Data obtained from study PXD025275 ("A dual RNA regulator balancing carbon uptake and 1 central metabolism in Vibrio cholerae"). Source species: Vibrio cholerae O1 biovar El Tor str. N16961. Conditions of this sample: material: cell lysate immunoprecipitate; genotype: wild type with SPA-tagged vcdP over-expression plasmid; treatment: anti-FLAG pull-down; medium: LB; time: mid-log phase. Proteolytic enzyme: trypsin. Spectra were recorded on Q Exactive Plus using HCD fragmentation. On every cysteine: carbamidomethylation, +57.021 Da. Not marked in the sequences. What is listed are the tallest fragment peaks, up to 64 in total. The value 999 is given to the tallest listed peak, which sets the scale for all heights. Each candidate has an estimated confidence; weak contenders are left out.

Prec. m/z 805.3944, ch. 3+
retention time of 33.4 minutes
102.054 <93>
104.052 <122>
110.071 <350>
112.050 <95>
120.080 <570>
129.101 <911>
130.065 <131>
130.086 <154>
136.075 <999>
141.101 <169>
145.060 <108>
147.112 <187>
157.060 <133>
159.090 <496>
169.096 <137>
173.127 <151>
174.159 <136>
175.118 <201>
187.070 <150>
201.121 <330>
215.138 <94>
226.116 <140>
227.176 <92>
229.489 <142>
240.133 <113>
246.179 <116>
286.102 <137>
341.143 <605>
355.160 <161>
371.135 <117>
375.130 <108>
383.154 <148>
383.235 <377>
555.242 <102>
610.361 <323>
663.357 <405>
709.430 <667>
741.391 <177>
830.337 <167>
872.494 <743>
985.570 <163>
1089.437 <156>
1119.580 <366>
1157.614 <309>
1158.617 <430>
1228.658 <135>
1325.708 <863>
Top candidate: LSGEGEAGEMGAPAGDLYVQVHVK
Confidence in the match: 99%
Mods: none | Calculated mass: 2413.1584 Da | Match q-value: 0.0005 | Species: Vibrio cholerae | Measured neutral mass: 2413.161 Da
Marked peaks:
102.054 <93> <imm E>
104.052 <122> <imm M>
110.071 <350> <imm H>
112.050 <95> <unassigned>
120.080 <570> <unassigned>
129.101 <911> <y1-H2O>
130.065 <131> <unassigned>
130.086 <154> <y1-NH3>
136.075 <999> <imm Y>
141.101 <169> <int. AP-CO>
145.060 <108> <int. SG>
147.112 <187> <y1>
157.060 <133> <unassigned>
159.090 <496> <unassigned>
169.096 <137> <int. AP>
173.127 <151> <a2>
174.159 <136> <unassigned>
175.118 <201> <unassigned>
187.070 <150> <int. GE>
201.121 <330> <b2>
215.138 <94> <unassigned>
226.116 <140> <int. GAP>
227.176 <92> <unassigned>
229.489 <142> <unassigned>
240.133 <113> <b3-H2O>
246.179 <116> <y2>
286.102 <137> <unassigned>
341.143 <605> <int. PAGD>
355.160 <161> <unassigned>
371.135 <117> <unassigned>
375.130 <108> <int. GEMG>
383.154 <148> <unassigned>
383.235 <377> <y3>
555.242 <102> <b6-H2O>
610.361 <323> <y5>
663.357 <405> <y12²⁺>
709.430 <667> <y6>
741.391 <177> <unassigned>
830.337 <167> <b9>
872.494 <743> <y7>
985.570 <163> <y8>
1089.437 <156> <b12>
1119.580 <366> <unassigned>
1157.614 <309> <y10>
1158.617 <430> <y10 M+1>
1228.658 <135> <y11>
1325.708 <863> <y12>